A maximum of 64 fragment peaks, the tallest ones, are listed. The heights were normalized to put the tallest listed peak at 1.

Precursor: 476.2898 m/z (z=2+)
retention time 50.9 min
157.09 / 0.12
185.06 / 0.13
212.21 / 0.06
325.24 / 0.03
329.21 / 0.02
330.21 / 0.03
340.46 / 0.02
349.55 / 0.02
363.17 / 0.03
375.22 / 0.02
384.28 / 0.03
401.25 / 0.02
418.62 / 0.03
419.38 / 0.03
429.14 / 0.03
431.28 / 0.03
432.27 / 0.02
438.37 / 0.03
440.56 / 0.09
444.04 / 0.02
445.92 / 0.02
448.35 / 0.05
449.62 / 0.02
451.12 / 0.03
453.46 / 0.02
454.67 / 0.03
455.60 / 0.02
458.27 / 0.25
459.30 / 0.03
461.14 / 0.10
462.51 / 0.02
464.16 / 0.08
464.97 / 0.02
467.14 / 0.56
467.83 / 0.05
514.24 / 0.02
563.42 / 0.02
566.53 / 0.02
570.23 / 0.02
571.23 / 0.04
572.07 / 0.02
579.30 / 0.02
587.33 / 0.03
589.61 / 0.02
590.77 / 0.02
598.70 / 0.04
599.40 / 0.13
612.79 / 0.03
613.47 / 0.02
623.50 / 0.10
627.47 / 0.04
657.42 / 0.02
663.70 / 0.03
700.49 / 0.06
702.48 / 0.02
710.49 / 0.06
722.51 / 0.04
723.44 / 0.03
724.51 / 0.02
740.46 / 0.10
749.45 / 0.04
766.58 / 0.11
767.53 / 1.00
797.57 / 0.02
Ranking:
  AIGSGQLLGK(+8): 99%
Elemental formula: C35[13C]6H74N10[15N]2O13; Mass error: +1.1 ppm; Explained intensity: 59%; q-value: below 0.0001; Organism: Staphylococcus aureus; Observed mass: 950.565 Da
Annotation: 767.53 y8+ | 467.14 precursor-H2O++ | 599.40 a7+ | 185.06 b2+ | 157.09 a2+ | 623.50 y6+ | 740.46 b8+ | 710.49 y7+ | 212.21 y2+ | 627.47 b7+ | 749.45 y8-H2O+ | 722.51 b8-H2O+ | 325.24 y3+ | 384.28 y8++ | 438.37 y4+ | 329.21 b4+

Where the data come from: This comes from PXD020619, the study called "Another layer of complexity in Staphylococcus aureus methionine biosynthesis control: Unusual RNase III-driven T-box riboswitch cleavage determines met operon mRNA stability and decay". Sample species: Staphylococcus aureus subsp. aureus str. Newman. The enzyme used for digestion was trypsin. How were the ions fragmented? By CID. Fragment m/z values are accurate only to about 0.5.